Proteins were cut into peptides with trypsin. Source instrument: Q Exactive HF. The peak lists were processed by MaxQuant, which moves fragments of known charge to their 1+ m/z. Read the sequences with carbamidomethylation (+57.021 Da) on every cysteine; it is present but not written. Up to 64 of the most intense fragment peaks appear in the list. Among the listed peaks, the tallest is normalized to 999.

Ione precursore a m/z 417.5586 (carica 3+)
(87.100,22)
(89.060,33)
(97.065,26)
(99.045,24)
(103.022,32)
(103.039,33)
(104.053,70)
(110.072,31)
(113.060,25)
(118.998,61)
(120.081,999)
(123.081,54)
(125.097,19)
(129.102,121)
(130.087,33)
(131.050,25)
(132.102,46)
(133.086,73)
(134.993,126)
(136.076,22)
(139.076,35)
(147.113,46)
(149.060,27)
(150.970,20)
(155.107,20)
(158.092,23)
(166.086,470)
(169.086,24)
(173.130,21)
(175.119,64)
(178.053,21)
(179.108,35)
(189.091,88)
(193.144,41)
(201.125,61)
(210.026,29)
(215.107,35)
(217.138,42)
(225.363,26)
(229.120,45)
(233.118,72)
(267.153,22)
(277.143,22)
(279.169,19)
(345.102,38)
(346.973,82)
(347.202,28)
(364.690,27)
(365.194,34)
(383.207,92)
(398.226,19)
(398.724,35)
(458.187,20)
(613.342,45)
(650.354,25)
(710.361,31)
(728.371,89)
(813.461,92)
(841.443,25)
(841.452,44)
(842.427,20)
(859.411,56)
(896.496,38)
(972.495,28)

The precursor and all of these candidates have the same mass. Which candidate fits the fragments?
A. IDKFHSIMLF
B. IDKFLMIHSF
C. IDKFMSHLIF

Choice A (IDKFHSIMLF). b and y ion matches: 8 for A, 3 for B and 6 for C.

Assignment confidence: 0.98
Ion assignments: immonium M = 104.053; immonium H = 110.072; immonium F = 120.081; y1 = 166.086; b3^2 = 179.108; a2 = 201.125; b2 = 229.120; y2 = 279.169; b6^2 = 364.690; y6-H2O^2 = 365.194; b6-H2O = 710.361; b6 = 728.371; a7 = 813.461; b7 = 841.452; b8 = 972.495